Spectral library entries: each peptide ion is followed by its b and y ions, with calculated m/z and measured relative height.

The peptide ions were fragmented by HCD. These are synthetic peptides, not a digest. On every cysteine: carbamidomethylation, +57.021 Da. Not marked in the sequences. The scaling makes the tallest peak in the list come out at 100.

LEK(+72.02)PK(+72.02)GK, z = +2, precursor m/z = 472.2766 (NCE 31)
147.113 4 y1
204.134 13 y2
243.134 21 b2
251.155 1 y4^2
351.213 13 y5^2
370.713 1 b5^2
404.250 8 y3
415.735 8 y6^2
443.250 21 b3
501.303 100 y4
540.303 1 b4
701.419 54 y5
740.419 1 b5
797.440 1 b6
830.462 18 y6

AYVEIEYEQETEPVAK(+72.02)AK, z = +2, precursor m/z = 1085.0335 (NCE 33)
147.113 15 y1
218.150 22 y2
235.108 70 b2
334.176 37 b3
418.266 42 y3
463.219 41 b4
489.303 49 y4
576.303 9 b5
685.424 100 y6
814.467 11 y7
915.515 19 y8
1044.557 10 y9
1172.616 21 y10
1301.658 25 y11
1464.722 26 y12
1593.764 22 y13

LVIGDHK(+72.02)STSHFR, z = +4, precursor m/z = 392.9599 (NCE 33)
175.119 28 y1
213.160 14 b2
230.127 13 y3^2
273.643 5 y4^2
322.187 38 y2
324.167 2 y5^2
357.849 10 y8^3
367.683 2 y6^2
396.191 2 y9^3
415.199 9 y10^3
452.893 2 y11^3
459.246 27 y3
467.741 8 y7^2
536.270 36 y8^2
546.278 29 y4
593.784 6 y9^2
622.294 33 y10^2
624.323 2 b11^2
647.326 27 y5
678.836 6 y11^2
734.358 100 y6
934.474 65 y7
1071.533 3 y8

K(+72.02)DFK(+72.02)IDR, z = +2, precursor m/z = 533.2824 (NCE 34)
175.119 45 y1
290.146 23 y2
316.150 29 b2
375.711 5 y5^2
403.230 37 y3
446.227 1 b6^2
463.219 25 b3
603.346 38 y4
663.335 5 b4
750.414 97 y5
865.441 100 y6

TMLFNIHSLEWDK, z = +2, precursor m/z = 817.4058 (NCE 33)
147.113 20 y1
233.095 100 b2
262.140 27 y2
346.180 35 b3
429.221 1 b7^2
448.219 26 y3
457.722 4 y7^2
493.248 5 b4
514.264 2 y8^2
571.285 6 y9^2
577.262 13 y4
607.291 7 b5
644.820 10 y10^2
690.346 12 y5
701.362 10 y11^2
720.375 7 b6
744.353 1 b12^2
766.882 2 y12^2
777.378 39 y6
857.434 5 b7
914.437 59 y7
944.466 4 b8
1027.521 19 y8
1057.550 2 b9
1141.564 27 y9
1186.593 7 b10
1288.632 42 y10
1401.716 15 y11
1487.699 3 b12